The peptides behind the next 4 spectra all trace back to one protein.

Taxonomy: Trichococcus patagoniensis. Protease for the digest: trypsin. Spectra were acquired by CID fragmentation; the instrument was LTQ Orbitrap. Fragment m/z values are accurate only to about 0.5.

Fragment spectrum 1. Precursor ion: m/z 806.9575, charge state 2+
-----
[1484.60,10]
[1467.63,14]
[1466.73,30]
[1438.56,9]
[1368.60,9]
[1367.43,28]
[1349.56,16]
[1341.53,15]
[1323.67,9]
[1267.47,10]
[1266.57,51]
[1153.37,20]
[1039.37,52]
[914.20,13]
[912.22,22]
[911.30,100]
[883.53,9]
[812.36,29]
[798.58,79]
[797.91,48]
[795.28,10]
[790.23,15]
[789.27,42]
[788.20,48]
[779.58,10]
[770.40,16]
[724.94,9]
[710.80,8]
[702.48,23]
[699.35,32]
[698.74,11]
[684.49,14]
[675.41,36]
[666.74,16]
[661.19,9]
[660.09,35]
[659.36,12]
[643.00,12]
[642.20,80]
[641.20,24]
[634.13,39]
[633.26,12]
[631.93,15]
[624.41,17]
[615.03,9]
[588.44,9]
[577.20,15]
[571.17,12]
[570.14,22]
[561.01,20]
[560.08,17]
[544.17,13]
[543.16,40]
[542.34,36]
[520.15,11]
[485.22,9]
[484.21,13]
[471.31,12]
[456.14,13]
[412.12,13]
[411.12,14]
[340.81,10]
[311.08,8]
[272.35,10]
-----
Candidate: RDALNELVQNLTVK, near certain
Interpreted peaks: b4 456.14; b5 570.14; b6 699.35; y6 702.48; b7-NH3 795.28; parent-H2O^2+ 797.91; b7 812.36; b8 911.30; b8 isotope 912.22; y8 914.20; b9 1039.37; b10 1153.37; b11 1266.57; b11 isotope 1267.47; y12-H2O 1323.67; y12 1341.53; b12-H2O 1349.56; b12 1367.43; b12 isotope 1368.60; b13 1466.73; b13 isotope 1467.63

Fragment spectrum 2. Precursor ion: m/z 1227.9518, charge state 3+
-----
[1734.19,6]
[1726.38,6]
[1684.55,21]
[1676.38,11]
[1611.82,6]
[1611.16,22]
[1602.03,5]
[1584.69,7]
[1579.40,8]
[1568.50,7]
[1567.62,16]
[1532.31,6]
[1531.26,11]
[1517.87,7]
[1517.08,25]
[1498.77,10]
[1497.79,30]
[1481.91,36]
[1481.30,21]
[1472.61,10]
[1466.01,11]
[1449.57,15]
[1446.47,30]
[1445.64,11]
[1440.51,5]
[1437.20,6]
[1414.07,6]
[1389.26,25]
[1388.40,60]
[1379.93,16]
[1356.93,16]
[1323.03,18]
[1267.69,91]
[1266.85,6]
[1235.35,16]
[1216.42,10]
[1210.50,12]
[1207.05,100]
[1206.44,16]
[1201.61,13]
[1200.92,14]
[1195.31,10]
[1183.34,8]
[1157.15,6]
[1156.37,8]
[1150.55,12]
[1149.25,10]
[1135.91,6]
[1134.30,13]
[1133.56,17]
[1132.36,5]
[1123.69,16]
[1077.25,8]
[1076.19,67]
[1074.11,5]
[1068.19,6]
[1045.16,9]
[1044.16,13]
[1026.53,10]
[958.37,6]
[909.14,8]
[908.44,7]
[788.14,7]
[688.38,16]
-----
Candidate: SQVFSTAADNQPAVDVHVLQGERPM[+15.9949]ANDNKTLGR, near certain
Interpreted peaks: y6 688.38; y14^2+ 788.14; y16^2+ 908.44; y18^2+ 1026.53; y19^2+ 1076.19; b11-NH3 1132.36; y20^2+ 1133.56; y32^3+ 1156.37; y21^2+ 1183.34; y25^2+ 1388.40; b27^2+ 1440.51; y26^2+ 1445.64; y27^2+ 1481.30; b28^2+ 1497.79; y28^2+ 1517.08; y29^2+ 1567.62; y30-H2O^2+ 1602.03; y30^2+ 1611.16; y31^2+ 1684.55; y32^2+ 1734.19

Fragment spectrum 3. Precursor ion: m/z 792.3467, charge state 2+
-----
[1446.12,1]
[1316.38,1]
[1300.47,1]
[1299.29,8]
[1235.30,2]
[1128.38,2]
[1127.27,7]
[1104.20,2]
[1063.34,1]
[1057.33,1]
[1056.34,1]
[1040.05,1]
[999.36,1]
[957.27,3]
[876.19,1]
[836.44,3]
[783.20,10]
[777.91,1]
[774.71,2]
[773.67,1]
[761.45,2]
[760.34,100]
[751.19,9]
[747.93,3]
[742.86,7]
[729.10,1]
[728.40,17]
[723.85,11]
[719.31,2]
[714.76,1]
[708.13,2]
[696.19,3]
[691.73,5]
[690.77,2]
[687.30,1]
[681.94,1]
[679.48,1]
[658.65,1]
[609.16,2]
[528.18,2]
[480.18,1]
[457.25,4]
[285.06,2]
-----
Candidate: HM[+15.9949]GDAGYKVEM[+15.9949]EGK, near certain
Interpreted peaks: b4 457.25; y5 609.16; b12^2+ 690.77; y6 708.13; b13^2+ 719.31; y13^2+ 723.85; b7 747.93; parent-H2O^2+ 783.20; y7 836.44; b8 876.19; b9-H2O 957.27; b10 1104.20; y10 1127.27; y10 isotope 1128.38; y12 1299.29; y12 isotope 1300.47

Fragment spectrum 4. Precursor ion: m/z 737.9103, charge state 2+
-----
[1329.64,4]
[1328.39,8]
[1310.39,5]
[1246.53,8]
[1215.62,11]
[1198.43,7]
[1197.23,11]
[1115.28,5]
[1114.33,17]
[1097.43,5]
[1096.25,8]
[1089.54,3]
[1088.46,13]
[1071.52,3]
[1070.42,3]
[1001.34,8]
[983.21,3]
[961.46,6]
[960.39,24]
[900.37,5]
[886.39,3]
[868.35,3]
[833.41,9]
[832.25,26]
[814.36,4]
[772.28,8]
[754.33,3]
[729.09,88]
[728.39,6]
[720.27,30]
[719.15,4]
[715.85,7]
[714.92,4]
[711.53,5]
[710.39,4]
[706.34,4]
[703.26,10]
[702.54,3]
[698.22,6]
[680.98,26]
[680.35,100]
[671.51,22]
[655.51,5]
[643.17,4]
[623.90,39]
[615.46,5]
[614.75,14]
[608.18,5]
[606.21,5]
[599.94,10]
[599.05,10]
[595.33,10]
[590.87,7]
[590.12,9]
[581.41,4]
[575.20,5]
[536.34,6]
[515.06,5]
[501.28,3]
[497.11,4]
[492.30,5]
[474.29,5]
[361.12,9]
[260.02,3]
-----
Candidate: DLGTQKEQTITIK, near certain
Interpreted peaks: y2 260.02; y3 361.12; y4 474.29; b5-H2O 497.11; b5 515.06; y5 575.20; y10^2+ 595.33; y11-H2O^2+ 614.75; y11^2+ 623.90; b6 643.17; y12^2+ 680.35; y6 703.26; parent-H2O^2+ 729.09; b7-H2O 754.33; b7 772.28; y7-H2O 814.36; y7 832.25; y7 isotope 833.41; b8 900.37; y8 960.39; y8 isotope 961.46; b9 1001.34; y9-H2O 1070.42; y9-NH3 1071.52; y9 1088.46; y9 isotope 1089.54; b10 1114.33; b10 isotope 1115.28; b11 1215.62; y11 1246.53

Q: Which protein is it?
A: Chaperone protein DnaK (dnaK, A0A2T5ILN3).

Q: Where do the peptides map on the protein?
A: HMGDAGYKVEMEGK (70-83), SQVFSTAADNQPAVDVHVLQGERPMANDNKTLGR (394-427), DLGTQKEQTITIK (461-473), RDALNELVQNLTVK (559-572).

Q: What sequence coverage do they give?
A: The coverage comes to 75 of 606 residues, or 12%.